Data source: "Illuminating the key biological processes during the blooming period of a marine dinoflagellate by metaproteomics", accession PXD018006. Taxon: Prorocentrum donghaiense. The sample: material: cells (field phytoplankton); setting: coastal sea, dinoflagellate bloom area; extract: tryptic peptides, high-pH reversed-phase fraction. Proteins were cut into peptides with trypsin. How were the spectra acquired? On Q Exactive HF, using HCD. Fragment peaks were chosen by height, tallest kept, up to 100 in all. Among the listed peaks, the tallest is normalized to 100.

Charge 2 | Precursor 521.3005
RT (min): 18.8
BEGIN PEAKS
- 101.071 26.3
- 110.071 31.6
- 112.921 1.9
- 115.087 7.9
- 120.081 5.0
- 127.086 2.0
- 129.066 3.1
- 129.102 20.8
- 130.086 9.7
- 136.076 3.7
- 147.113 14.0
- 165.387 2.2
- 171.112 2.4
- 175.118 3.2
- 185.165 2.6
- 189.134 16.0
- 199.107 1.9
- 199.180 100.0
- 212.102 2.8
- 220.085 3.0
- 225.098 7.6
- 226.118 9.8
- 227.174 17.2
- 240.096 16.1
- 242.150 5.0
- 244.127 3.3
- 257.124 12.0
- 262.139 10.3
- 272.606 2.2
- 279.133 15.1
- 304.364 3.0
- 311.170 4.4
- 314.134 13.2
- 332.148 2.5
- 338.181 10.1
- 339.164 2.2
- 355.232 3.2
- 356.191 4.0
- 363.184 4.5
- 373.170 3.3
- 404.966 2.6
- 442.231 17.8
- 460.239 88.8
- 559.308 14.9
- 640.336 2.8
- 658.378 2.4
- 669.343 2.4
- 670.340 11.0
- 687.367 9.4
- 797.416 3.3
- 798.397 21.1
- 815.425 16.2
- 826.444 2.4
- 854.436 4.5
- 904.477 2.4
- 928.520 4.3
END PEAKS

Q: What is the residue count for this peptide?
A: It contains 9 residues.

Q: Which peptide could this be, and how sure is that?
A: LIQQVPTDK (prob. 0.99)

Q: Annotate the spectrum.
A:
101.07 → Imm-Q
129.10 → y1-H2O
130.09 → y1-NH3
147.11 → y1
171.11 → int. PT-CO
199.11 → int. PT
199.18 → a2
227.17 → b2
242.15 → int. IQ
244.13 → y2-H2O
257.12 → int. QQ
262.14 → y2
314.13 → int. PTD
355.23 → b3
356.19 → int. QQV
363.18 → y3
442.23 → y4-H2O
460.24 → y4
559.31 → y5
670.34 → y6-NH3
687.37 → y6
797.42 → y7-H2O
798.40 → y7-NH3
815.43 → y7

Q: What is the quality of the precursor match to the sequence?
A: A theoretical m/z of 521.3006 puts the error at -0.2 ppm.